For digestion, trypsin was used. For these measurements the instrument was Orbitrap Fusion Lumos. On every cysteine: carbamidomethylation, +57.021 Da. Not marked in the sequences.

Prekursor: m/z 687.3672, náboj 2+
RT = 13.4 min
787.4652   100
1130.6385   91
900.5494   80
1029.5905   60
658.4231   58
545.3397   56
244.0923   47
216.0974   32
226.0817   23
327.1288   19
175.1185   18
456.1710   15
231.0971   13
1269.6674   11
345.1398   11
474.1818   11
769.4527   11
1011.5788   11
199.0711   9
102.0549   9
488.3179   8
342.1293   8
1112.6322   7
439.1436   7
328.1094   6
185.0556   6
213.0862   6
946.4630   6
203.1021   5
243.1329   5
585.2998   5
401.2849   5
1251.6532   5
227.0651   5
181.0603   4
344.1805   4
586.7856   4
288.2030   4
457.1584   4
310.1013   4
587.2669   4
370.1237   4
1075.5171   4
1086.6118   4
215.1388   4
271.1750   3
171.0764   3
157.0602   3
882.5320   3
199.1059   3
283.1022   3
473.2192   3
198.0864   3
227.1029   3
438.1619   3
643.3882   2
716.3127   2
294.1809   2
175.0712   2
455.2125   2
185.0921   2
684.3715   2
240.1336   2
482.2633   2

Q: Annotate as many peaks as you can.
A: 175.1185 y1; 288.2030 y2; 401.2849 y3; 488.3179 y4; 545.3397 y5; 658.4231 y6; 787.4652 y7; 900.5494 y8; 1029.5905 y9; 1130.6385 y10; 244.0923 b2; 345.1398 b3; 474.1818 b4; 587.2669 b5; 716.3127 b6; 271.1750 y2-17; 769.4527 y7-18; 882.5320 y8-18; 1011.5788 y9-18; 1112.6322 y10-18; 226.0817 b2-18; 227.0651 b2-17; 327.1288 b3-18; 328.1094 b3-17; 456.1710 b4-18; 457.1584 b4-17; 216.0974 a2; 203.1021 ET-28 internal; 213.0862 ET-18 internal; 215.1388 EI-28 internal; 231.0971 ET internal; 243.1329 EI internal; 344.1805 TEI internal; 102.0549 immonium E

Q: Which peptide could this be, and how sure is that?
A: NETEIELGSLLR, probability 99%

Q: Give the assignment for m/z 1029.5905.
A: You are looking at y9 at m/z 1029.5905, which corresponds to the last 9 residues (EIELGSLLR), charge 1+.